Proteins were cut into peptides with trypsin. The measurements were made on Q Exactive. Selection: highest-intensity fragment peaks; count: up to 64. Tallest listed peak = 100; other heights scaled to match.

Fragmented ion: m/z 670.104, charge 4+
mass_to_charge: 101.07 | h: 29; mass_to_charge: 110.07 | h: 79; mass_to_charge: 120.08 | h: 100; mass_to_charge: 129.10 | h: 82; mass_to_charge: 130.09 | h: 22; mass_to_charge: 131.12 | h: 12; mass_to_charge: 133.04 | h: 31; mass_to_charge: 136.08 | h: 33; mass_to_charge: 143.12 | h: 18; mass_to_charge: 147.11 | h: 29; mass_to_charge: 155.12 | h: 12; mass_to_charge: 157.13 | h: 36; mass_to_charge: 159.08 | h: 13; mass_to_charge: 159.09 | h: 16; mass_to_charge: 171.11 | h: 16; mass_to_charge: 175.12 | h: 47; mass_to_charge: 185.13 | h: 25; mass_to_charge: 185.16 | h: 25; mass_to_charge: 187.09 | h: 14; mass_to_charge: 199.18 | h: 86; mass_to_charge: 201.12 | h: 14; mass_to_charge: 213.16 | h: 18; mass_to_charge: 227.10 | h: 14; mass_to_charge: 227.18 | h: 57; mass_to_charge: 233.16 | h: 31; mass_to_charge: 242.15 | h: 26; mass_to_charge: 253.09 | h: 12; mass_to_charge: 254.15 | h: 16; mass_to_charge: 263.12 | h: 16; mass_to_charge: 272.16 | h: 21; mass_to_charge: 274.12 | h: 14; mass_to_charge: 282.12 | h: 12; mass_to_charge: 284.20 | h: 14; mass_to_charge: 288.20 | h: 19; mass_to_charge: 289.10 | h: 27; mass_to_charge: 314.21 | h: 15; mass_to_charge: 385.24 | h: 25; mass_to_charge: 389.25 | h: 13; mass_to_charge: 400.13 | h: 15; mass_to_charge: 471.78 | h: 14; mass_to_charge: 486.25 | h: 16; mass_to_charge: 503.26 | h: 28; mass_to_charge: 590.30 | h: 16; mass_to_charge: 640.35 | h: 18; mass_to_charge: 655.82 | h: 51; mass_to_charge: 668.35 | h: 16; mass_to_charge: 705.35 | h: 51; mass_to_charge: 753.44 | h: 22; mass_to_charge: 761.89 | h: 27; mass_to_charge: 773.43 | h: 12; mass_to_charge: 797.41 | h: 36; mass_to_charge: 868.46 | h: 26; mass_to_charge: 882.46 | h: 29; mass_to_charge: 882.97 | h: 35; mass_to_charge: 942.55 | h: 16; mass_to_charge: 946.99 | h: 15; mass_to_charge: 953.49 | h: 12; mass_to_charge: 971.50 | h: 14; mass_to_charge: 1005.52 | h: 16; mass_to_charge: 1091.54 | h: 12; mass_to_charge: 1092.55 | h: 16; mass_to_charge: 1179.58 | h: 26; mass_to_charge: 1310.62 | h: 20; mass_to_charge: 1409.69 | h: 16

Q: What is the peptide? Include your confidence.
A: ILSALC[+57.0215]QQGLAIVMSSHDLNHTLR (0.99)

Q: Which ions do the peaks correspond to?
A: 175.12 = y1; 288.20 = y2; 389.25 = y3; 640.35 = y5; 753.44 = y6; 868.46 = y7; 1005.52 = y8; 503.26 = y8++; 1092.55 = y9; 1179.58 = y10; 590.30 = y10++; 1310.62 = y11; 655.82 = y11++; 1409.69 = y12; 705.35 = y12++; 761.89 = y13++; 797.41 = y14++; 882.46 = y16++; 227.18 = b2; 314.21 = b3; 385.24 = b4; 971.50 = b9; 953.49 = b9-H2O; 199.18 = a2; 143.12 = int GL-CO; 157.13 = int AL-CO; 159.08 = int SA; 171.11 = int GL; 185.13 = int AL; 185.16 = int IV-CO; 201.12 = int LS; 213.16 = int IV; 242.15 = int GLA; 253.09 = int HD; 254.15 = int LSA-H2O; 272.16 = int LSA; 274.12 = int LC[+57.0215]; 284.20 = int AIV; 289.10 = int C[+57.0215]Q; 101.07 = imm. Q; 110.07 = imm. H; 133.04 = imm. C(cam); 882.97 = y16++ isotope

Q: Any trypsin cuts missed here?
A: Missed cleavages: none.

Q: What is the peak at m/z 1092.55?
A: Identity of m/z 1092.55: y9 - the last 9 residues (SHDLNHTLR), charge 1+.

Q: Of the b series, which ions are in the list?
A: b2, b3, b4 and b9.